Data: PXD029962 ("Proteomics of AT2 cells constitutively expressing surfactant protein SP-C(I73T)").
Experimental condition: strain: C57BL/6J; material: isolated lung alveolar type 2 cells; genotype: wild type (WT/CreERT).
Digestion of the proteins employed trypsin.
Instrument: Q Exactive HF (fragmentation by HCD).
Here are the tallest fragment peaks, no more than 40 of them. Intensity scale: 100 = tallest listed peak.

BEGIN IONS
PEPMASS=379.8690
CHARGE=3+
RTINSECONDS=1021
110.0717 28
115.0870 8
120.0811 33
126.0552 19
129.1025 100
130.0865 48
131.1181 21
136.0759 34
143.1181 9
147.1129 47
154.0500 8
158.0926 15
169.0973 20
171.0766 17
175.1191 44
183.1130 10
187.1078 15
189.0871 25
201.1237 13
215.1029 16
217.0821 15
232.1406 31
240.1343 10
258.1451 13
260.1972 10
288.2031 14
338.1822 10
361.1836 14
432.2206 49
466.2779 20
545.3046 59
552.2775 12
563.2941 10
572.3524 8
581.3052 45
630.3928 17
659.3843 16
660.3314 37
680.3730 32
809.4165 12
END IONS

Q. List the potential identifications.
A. LQSEVDRYK 90%; or LSQEVDRYK 10%
The peaks leave doubt about the order of one residue pair.

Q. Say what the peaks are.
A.
- y1-H2O+, 129.10
- y1-NH3+, 130.09
- imm(Y), 136.08
- y1+, 147.11
- y3+, 466.28
- y4-H2O+, 563.29
- y4+, 581.31
- y5+, 680.37
- y6+, 809.42

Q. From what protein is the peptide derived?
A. Cytoplasmic dynein 2 heavy chain 1 (Dync2h1, Q45VK7), residues 1183 to 1191.

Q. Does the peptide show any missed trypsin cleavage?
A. Cleavage did not occur after R7; the total is 1.

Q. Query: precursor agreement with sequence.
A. m/z calculated: 379.8681. Resulting error: +2.3 ppm.